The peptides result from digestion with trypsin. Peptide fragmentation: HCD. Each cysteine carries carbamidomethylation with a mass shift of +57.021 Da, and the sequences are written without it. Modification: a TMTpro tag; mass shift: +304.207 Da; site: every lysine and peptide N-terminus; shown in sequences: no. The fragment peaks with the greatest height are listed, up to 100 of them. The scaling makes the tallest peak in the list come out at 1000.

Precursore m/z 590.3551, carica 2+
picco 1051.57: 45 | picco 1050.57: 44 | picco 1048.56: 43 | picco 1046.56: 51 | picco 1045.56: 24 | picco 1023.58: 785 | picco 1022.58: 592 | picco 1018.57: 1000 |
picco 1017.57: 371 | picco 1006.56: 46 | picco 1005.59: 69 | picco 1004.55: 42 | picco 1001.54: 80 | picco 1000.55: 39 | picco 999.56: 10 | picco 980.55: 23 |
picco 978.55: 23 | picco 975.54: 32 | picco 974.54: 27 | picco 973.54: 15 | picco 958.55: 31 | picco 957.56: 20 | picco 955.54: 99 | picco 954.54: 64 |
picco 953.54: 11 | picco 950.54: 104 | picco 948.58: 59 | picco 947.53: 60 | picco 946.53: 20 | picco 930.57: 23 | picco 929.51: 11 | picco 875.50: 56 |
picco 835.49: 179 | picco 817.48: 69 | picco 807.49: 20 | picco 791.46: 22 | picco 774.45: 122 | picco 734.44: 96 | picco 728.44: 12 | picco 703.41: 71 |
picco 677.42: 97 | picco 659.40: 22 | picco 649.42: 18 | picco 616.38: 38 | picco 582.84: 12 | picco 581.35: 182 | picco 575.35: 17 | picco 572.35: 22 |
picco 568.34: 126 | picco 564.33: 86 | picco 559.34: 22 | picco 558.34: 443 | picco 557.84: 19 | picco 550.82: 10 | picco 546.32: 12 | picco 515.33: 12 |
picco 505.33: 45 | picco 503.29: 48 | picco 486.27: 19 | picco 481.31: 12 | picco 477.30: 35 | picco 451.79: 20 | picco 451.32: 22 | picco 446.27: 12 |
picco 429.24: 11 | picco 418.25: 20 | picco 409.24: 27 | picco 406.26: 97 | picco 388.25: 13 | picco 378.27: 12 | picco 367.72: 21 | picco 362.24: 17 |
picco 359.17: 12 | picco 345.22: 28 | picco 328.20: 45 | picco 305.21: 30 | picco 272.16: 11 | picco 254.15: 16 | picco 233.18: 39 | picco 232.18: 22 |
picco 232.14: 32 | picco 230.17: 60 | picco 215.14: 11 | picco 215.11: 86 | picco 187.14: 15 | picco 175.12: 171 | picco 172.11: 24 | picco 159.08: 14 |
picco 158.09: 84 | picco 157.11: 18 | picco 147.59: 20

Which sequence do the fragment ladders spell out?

For the precursor at m/z 590.3551 in charge state 2+, the neutral mass is 1178.696 Da.

The y ions, taken from the C-terminus, build up from water plus a proton (19.018):
y1 175.12: +156.10 = R
y2 232.14: +57.02 = G
y3 345.22: +113.08 = L/I
y4 446.27: +101.05 = T
y5 503.29: +57.02 = G
y6 616.38: +113.09 = L/I
y7 703.41: +87.03 = S
y8 774.45: +71.04 = A
From the last y ion up to MH+: 405.25 = T with the terminal +304.21

Take a proton (1.007) as the start and read the b series from the N-terminus:
b1 406.26: +405.25 = T with the terminal +304.21
b2 477.30: +71.04 = A
b3 564.33: +87.03 = S
b4 677.42: +113.09 = L/I
b5 734.44: +57.02 = G
b6 835.49: +101.05 = T
b7 948.58: +113.09 = L/I
b8 1005.59: +57.01 = G
End of the b ladder to MH+ - H2O: 156.10 = R

The matched peptide reads TASIGTLGR and has a calculated mass of 1178.694 Da. The masses do not tell L from I, so that choice is not read from the ladders.

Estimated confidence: 99%
Fragment assignments: y1 = 175.12; y2 = 232.14; y3 = 345.22; y4 = 446.27; y5 = 503.29; y6 = 616.38; y7 = 703.41; y8 = 774.45; b1 = 406.26; b2 = 477.30; b3 = 564.33; b4 = 677.42; b5 = 734.44; b6 = 835.49; b7 = 948.58; b8 = 1005.59; y1-H2O = 157.11; y1-NH3 = 158.09; y2-NH3 = 215.11; y3-NH3 = 328.20; y4-NH3 = 429.24; y5-NH3 = 486.27; b3-H2O = 546.32; b4-H2O = 659.40; b6-H2O = 817.48; b7-H2O = 930.57; a1 = 378.27; a4 = 649.42; a6 = 807.49; p-H2O^2 = 581.35; int ASI-H2O = 254.15; int ASI = 272.16; tag ion = 305.21